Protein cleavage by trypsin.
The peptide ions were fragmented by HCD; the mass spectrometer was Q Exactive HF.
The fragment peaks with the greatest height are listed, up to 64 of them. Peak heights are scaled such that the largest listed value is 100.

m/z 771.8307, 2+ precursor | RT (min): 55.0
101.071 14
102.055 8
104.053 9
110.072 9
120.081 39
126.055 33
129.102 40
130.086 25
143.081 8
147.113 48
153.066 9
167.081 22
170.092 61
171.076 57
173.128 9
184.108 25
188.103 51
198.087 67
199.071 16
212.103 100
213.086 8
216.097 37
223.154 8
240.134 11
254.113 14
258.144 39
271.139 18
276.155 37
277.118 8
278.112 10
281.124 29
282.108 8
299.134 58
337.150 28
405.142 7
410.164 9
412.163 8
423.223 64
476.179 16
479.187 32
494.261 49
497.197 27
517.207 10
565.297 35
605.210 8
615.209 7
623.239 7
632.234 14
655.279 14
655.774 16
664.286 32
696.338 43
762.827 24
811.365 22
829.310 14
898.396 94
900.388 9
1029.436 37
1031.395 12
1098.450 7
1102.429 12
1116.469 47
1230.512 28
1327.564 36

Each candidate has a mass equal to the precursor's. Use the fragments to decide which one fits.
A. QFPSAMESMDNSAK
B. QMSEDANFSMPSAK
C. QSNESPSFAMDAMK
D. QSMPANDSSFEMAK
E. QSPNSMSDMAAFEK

Pick E, QSPNSMSDMAAFEK.

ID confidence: 99%
Peak assignments: 101.071 a1, 102.055 imm(E), 104.053 imm(M), 120.081 imm(F), 129.102 y1-H2O, 130.086 y1-NH3, 143.081 internal AA, 147.113 y1, 184.108 internal PN-CO, 188.103 a2, 198.087 b2-H2O, 199.071 b2-NH3, 212.103 internal PN, 216.097 b2, 258.144 y2-H2O, 276.155 y2, 277.118 internal FE, 281.124 internal SPN-H2O, 299.134 internal SPN, 405.142 internal SDMA, 410.164 b4-NH3, 423.223 y3, 494.261 y4, 497.197 b5-NH3, 517.207 internal PNSMS, 565.297 y5, 632.234 internal PNSMSD, 655.279 y12-H2O(2+), 655.774 y12-NH3(2+), 664.286 y12(2+), 696.338 y6, 762.827 precursor-H2O(2+), 811.365 y7, 829.310 b8-H2O, 898.396 y8, 1029.436 y9, 1031.395 b10-H2O, 1098.450 y10-H2O, 1102.429 b11-H2O, 1116.469 y10, 1230.512 y11, 1327.564 y12